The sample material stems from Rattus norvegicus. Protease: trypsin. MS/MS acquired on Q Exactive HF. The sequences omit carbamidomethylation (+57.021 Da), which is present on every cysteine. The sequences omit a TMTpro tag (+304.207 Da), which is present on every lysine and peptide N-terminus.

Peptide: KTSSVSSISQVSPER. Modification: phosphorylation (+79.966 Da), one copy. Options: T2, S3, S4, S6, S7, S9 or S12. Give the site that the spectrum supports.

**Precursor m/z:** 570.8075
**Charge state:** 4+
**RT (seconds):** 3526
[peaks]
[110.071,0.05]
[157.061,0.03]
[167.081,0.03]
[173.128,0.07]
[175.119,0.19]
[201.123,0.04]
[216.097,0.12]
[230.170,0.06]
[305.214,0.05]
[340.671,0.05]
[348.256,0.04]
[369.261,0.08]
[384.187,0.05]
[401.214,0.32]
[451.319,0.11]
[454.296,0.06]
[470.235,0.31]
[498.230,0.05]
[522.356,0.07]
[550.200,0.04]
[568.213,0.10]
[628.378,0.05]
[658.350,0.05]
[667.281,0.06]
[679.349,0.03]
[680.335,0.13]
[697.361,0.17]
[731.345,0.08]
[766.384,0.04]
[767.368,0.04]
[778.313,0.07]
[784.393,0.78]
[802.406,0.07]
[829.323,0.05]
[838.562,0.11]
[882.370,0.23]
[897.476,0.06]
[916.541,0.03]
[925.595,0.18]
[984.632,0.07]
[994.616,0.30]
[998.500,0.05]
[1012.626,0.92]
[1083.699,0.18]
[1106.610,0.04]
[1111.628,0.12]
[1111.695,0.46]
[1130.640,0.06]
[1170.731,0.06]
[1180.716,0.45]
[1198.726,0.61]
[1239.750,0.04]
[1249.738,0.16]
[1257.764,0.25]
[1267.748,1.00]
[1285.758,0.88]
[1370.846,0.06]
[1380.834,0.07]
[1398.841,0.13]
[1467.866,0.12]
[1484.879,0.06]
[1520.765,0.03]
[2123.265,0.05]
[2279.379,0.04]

Site: S12. Peptide: KTSSVSSISQVS(ph)PER. Localization to S12 is in line with y4 at 568.213 and y5 at 667.281; localization to S9 is not. There is a fit between y7 at 882.370, b7 at 1285.758 and b8 at 1398.841 and S12, and none between y7 at 882.370, b7 at 1285.758 and b8 at 1398.841 and S7. S12 accounts for y7 at 882.370, b6 at 1198.726 and b7 at 1285.758, which S6 cannot do.

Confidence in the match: 99%
Peak labels: internal-SI-CO at 173.128; y1 at 175.119; internal-SI at 201.123; internal-SQ at 216.097; tag ion at 305.214; b1(2+) at 369.261; y3-NH3 at 384.187; y3 at 401.214; b3-H2O(2+) at 454.296; y4-H3PO4 at 470.235; y8(2+) at 498.230; y4-H2O at 550.200; y4 at 568.213; y5 at 667.281; y6-H3PO4 at 697.361; y6-NH3 at 778.313; y7-H3PO4 at 784.393; b2 at 838.562; y7 at 882.370; y8-H3PO4 at 897.476; b3 at 925.595; a4 at 984.632; b4-H2O at 994.616; b4 at 1012.626; a5 at 1083.699; b5 at 1111.695; a6 at 1170.731; b6-H2O at 1180.716; b6 at 1198.726; a7 at 1257.764; b7-H2O at 1267.748; b7 at 1285.758; a8 at 1370.846; b8-H2O at 1380.834; b8 at 1398.841; b9-H2O at 1467.866